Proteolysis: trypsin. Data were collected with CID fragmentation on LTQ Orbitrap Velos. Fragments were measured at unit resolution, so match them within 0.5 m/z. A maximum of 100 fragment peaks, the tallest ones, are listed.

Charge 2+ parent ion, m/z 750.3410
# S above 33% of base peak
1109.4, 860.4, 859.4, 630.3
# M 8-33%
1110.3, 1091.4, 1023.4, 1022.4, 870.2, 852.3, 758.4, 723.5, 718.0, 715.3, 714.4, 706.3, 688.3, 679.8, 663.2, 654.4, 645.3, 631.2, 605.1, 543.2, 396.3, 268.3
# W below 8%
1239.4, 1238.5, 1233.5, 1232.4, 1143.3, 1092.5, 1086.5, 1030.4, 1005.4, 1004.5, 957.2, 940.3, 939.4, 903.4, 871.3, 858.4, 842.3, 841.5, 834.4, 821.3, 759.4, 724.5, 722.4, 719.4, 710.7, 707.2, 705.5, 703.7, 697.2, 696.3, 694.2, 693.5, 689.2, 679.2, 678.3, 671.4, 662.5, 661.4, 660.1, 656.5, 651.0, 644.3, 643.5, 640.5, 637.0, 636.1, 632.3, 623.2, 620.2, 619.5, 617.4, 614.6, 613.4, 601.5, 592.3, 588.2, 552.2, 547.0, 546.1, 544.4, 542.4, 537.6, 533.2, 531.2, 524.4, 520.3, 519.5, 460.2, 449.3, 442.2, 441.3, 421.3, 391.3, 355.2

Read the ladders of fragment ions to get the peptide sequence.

Since the precursor at m/z 750.3410 has charge 2+, its neutral mass is 1498.667 Da.

Series: y; read from: C-terminus; start: water plus a proton (19.018):
y? 268.3: +249.3 = an unassigned stretch
y? 396.3: +128.0 = K/Q
y? 543.2: +146.9 = F
y? 630.3: +87.1 = S
y? 758.4: +128.1 = K/Q
y? 859.4: +101.0 = T
y? 1022.4: +163.0 = Y
y? 1109.4: +87.0 = S
y? 1238.5: +129.1 = E
From the last y ion up to MH+: 261.2 = a gap that fits C(+57.02) + T, or F + N, or M(+15.99) + N (order open)

We read the b series from the N-terminus, starting from a proton (1.007):
b? 870.2: +869.2 = an unassigned stretch
b? 957.2: +87.0 = S
b? 1232.4: +275.2 = a gap that fits C(+57.02) + D, or F + K/Q, or K/Q + M(+15.99) (order open)
Taking water and the last b ion from MH+ leaves 249.3 = an unassigned stretch

These singly charged ions give only part of the sequence: [261.2 Da]ESYT(K/Q)SF(K/Q)[249.3 Da].

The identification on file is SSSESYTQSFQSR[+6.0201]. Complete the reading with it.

The gap of 261.2 is SSS, calculated 261.096.
The gap of 249.3 is SR[+6.0201], calculated 249.153.
Calculated mass 1498.663 Da; observed 1498.667 Da.

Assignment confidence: confident, 99%
Fragment ions: 268.3 [y2], 396.3 [y3], 543.2 [y4], 630.3 [y5], 758.4 [y6], 859.4 [y7], 1022.4 [y8], 1109.4 [y9], 1238.5 [y10], 663.2 [y11++], 870.2 [b8], 957.2 [b9], 1232.4 [b11], 841.5 [y7-H2O], 1004.5 [y8-H2O], 1091.4 [y9-H2O], 654.4 [y11-H2O++], 460.2 [b5-H2O], 623.2 [b6-H2O], 852.3 [b8-H2O], 940.3 [b9-NH3], 544.4 [y4 M+1], 631.2 [y5 M+1], 759.4 [y6 M+1], 860.4 [y7 M+1], 871.3 [b8 M+1], 1023.4 [y8 M+1], 1110.3 [y9 M+1]